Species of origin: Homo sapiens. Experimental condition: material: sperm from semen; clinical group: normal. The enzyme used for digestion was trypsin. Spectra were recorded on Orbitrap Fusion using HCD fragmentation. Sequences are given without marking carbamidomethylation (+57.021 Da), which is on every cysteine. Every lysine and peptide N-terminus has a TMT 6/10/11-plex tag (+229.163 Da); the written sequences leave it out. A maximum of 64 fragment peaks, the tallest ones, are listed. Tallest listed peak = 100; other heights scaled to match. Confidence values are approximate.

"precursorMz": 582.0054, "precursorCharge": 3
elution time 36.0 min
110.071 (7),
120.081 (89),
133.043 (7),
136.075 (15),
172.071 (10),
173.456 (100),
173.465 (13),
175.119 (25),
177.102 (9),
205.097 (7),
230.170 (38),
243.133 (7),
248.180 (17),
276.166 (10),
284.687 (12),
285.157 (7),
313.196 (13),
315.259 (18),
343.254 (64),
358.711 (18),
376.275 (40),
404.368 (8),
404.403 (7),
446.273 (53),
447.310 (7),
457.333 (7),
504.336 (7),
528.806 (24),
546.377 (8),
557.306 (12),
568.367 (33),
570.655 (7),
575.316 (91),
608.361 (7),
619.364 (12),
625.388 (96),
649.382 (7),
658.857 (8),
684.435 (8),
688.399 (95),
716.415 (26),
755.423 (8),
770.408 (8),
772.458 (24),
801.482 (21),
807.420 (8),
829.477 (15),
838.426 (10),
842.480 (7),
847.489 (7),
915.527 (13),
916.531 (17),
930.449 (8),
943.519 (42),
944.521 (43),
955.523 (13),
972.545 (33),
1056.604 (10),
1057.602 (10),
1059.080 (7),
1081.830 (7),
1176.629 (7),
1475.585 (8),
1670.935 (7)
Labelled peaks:
175.12,y1
276.17,y2
446.27,y4
575.32,y5
688.40,y6
801.48,y7
915.53,y8
972.55,y9
1176.63,y11
343.25,b1
568.37,b3
625.39,b4
772.46,b5
829.48,b6
943.52,b7
1056.60,b8
557.31,y5-H2O
955.52,y9-NH3
608.36,b4-NH3
755.42,b5-NH3
315.26,a1
172.07,int(GN)
177.10,int(GF-CO)
205.10,int(GF)
243.13,int(LE)
285.16,int(GNL)
120.08,F immonium
230.17,cleaved tag
944.52,b7+i
1057.60,b8+i
Putative peptide: IPQGFGNLLEGLTR - very strong, 99%
Molecular formula: C76[13C]4H131N20[15N]O22
Intensity explained: 66%
Backbone bonds with an ion: 11 of 13
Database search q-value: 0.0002
Source protein: Sperm surface protein Sp17 (SPA17, Q15506)
Position in protein: 12-25
Organism: Homo sapiens
Observed mass: 1742.994 Da